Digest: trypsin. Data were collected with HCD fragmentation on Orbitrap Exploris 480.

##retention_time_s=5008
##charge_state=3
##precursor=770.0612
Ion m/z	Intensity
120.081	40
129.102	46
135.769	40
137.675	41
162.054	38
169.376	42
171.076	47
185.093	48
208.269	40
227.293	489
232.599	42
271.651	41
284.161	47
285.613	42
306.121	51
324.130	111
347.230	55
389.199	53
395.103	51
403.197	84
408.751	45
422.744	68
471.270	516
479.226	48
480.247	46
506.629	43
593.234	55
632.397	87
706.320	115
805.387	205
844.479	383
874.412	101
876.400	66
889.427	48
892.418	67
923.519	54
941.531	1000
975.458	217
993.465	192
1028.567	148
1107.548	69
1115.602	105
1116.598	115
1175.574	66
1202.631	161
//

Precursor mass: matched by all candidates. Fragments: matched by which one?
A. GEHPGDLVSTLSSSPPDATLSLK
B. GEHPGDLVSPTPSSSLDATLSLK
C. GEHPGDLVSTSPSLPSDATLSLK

Best fit: A

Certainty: 0.99
Ions assigned:
129.102 → y1-H2O
185.093 → SP internal
306.121 → b3-H2O
324.130 → b3
347.230 → y3
403.197 → b8++
422.744 → y8++
471.270 → y9++
593.234 → b6
632.397 → y6
706.320 → b7
805.387 → b8
844.479 → y8
874.412 → b18++
892.418 → b9
923.519 → y9-H2O
941.531 → y9
975.458 → b10-H2O
993.465 → b10
1028.567 → y10
1115.602 → y11
1116.598 → y11 isotope
1175.574 → b12-H2O
1202.631 → y12